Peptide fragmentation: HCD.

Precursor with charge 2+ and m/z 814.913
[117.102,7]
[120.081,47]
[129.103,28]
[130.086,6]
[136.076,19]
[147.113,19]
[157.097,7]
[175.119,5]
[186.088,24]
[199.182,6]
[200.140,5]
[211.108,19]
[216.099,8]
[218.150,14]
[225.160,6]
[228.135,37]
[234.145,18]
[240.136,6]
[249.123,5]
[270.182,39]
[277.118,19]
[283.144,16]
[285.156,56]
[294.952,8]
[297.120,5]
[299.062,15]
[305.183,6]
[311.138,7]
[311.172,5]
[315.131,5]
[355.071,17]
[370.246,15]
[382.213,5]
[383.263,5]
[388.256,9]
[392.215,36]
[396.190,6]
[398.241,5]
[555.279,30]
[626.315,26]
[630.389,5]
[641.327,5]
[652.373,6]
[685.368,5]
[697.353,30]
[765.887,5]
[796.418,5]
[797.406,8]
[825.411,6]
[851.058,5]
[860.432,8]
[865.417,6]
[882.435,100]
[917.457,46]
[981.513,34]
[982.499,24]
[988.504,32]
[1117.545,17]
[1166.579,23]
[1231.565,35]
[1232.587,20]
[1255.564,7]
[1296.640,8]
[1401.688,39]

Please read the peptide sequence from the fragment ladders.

Taking the precursor at m/z 814.913 with its charge of 2+, we get a neutral mass of 1627.811 Da.

Series: y; read from: C-terminus; start: water plus a proton (19.018):
y1 147.113: +128.095 = K
y2 218.150: +71.037 = A
y4 388.256: +170.106 = a gap that may be A + V, or G + L/I (this step gives no order)
y6 630.389: +242.133 = a gap that may be E + L/I, or K + N (this step gives no order)
y8 860.432: +230.043 = possibly D + D
y9 917.457: +57.025 = G
y10 988.504: +71.047 = A
y11 1117.545: +129.041 = E
y? 1401.688: +284.143 = a gap that may be F + H, or Q + R (this step gives no order)
From the final y ion to the full peptide (MH+): 227.13 = a gap that may be A + R, or L/I + N, or Q + V (this step gives no order)

Beginning at a proton (1.007), read the b ions from the N-terminus:
b2 228.135: +227.128 = a gap that may be A + R, or L/I + N, or Q + V (this step gives no order)
b3 285.156: +57.021 = G
b4 398.241: +113.085 = L/I
b6 641.327: +243.086 = a gap that may be D + Q, or E + N, or G + W (this step gives no order)

Joining the ladders at b 398.241 and y 1117.545: 114.04 = N

Combined: <227.128>GLNEAG<230.043><242.133><170.106>AK. These steps give only the mass of each gap. L stands for leucine or isoleucine, which have the same mass.

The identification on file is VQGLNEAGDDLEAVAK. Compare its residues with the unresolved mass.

227.128 Da is VQ, whose residues add up to 227.127.
230.043 Da is DD, whose residues add up to 230.054.
242.133 Da is LE, whose residues add up to 242.127.
170.106 Da is AV, whose residues add up to 170.106.
The peptide's calculated mass is 1627.805 Da.

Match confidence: 0.99
Fragment assignments: y1 at 147.11 | y2 at 218.15 | y4 at 388.26 | y6 at 630.39 | y8 at 860.43 | y9 at 917.46 | y10 at 988.50 | y11 at 1117.55 | y14 at 1401.69 | b2 at 228.14 | b3 at 285.16 | b4 at 398.24 | b6 at 641.33 | y1-H2O at 129.10 | y1-NH3 at 130.09 | y4-H2O at 370.25 | b2-NH3 at 211.11 | a2 at 200.14 | internal NEA-H2O at 297.12 | internal NEA at 315.13